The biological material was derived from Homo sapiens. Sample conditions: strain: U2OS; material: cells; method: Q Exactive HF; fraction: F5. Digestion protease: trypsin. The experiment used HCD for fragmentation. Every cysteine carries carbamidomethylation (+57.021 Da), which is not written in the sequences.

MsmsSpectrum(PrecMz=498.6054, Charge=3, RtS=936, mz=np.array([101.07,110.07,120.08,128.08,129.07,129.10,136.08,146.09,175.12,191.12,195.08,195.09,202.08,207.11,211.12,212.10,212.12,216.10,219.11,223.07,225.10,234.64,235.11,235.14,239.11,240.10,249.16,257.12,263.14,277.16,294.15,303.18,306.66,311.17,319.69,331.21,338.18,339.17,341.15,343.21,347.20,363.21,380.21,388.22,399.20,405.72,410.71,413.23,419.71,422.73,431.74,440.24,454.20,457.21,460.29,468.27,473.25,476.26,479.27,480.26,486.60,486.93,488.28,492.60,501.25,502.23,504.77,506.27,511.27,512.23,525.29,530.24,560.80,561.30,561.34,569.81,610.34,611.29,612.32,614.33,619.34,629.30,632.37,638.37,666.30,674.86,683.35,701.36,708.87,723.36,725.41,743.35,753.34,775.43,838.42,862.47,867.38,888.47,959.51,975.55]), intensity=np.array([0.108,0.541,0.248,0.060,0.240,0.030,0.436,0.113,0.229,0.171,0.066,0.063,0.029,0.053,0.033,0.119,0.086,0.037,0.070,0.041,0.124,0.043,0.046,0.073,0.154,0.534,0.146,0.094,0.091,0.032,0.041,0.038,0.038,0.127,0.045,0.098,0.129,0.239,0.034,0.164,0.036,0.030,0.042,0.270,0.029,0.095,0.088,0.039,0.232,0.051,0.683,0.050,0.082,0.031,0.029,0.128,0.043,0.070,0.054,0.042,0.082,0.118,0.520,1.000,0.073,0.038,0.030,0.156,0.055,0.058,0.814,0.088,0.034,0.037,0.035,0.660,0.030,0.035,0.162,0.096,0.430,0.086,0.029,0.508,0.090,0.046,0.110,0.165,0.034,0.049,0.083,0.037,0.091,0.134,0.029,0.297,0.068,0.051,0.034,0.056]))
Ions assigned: 101.07 a1, 110.07 H immonium, 136.08 Y immonium, 175.12 y1, 195.09 internal-GH, 225.10 internal-SH, 234.64 y4 2+, 235.14 internal-VY-CO, 239.11 b2-H2O, 240.10 b2-NH3, 249.16 internal-YI-CO, 257.12 b2, 263.14 internal-VY, 277.16 internal-YI, 319.69 y6 2+, 331.21 y3, 338.18 b3-H2O, 339.17 b3-NH3, 380.21 y10 3+, 388.22 y7 2+, 413.23 y11 3+, 419.71 b7-H2O 2+, 422.73 y8-H2O 2+, 431.74 y8 2+, 468.27 y4, 476.26 b8-H2O 2+, 479.27 y9-H2O 2+, 488.28 y9 2+, 492.60 p-H2O 3+, 501.25 b4-H2O, 502.23 b4-NH3, 504.77 b9-H2O 2+, 525.29 y5, 560.80 y10-H2O 2+, 561.30 y10-H2O 2+ M+1, 569.81 y10 2+, 610.34 y11-H2O 2+, 614.33 b5-H2O, 619.34 y11 2+, 638.37 y6, 674.86 y12-NH3 2+, 701.36 b6-H2O, 775.43 y7, 838.42 b7-H2O, 862.47 y8, 975.55 y9
Putative IDs: {"QQVYISHLGHGVR": 0.99}
PTMs: none
Chemical formula: C66H104N22O18
Calculated mass: 1492.7899 Da
Mass error: +3.0 ppm
Matched intensity: 71%
Organism: Homo sapiens
Residues whose order the peaks leave open: G11-V12